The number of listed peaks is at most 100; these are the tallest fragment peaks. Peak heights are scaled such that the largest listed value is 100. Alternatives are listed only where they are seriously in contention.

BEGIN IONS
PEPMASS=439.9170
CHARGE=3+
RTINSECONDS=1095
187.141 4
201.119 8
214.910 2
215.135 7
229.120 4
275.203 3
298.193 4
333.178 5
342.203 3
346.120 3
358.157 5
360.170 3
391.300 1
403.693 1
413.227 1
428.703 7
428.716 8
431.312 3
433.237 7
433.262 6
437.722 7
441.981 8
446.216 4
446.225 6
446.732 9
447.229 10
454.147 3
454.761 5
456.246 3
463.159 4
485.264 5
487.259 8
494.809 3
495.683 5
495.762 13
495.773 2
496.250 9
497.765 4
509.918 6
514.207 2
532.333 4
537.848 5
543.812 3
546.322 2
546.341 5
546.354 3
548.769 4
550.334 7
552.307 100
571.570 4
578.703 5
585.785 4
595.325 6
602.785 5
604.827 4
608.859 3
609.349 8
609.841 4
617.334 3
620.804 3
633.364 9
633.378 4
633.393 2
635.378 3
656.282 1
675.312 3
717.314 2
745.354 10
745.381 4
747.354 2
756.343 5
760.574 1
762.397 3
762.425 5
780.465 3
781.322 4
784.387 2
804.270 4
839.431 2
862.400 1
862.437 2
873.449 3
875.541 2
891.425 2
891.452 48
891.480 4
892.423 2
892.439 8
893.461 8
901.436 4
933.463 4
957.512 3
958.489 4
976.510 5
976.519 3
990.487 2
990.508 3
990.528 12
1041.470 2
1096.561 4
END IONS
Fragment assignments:
275.203	y2
431.312	y3
546.341	y4
633.364	y5
762.397	y6
891.452	y7
446.225	y7^2
990.528	y8
495.762	y8^2
552.307	y9^2
608.859	y10^2
215.135	b2
745.381	y6-NH3
873.449	y7-H2O
437.722	y7-NH3^2
487.259	y8-NH3^2
187.141	a2
229.120	internal-VE
342.203	internal-IVE
358.157	internal-VEE
Putative peptide: TIIVEESDRKK
Confidence: firm
Alternatives: none
Modifications: none | Elemental formula: C56H100N16O20 | Calculated monoisotopic mass: 1316.7300 Da | Mass error: -0.6 ppm | Bonds covered: 9 of 10 | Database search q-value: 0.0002 | Protein match: DNA-directed RNA polymerase M/15kDa subunit domain-containing protein (NEF87_000343, A0ABY6HL67) | Protein positions: 83-93 | Precursor neutral mass: 1316.729 Da

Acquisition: The biological source of the sample is Candidatus Lokiarchaeum ossiferum. Sample details: material: formaldehyde-crosslinked cell lysate; treatment: anti-Lokiactin antibody pull-down; extract: immunoprecipitation, on-bead digest. Digestion: trypsin. Spectra from timsTOF HT.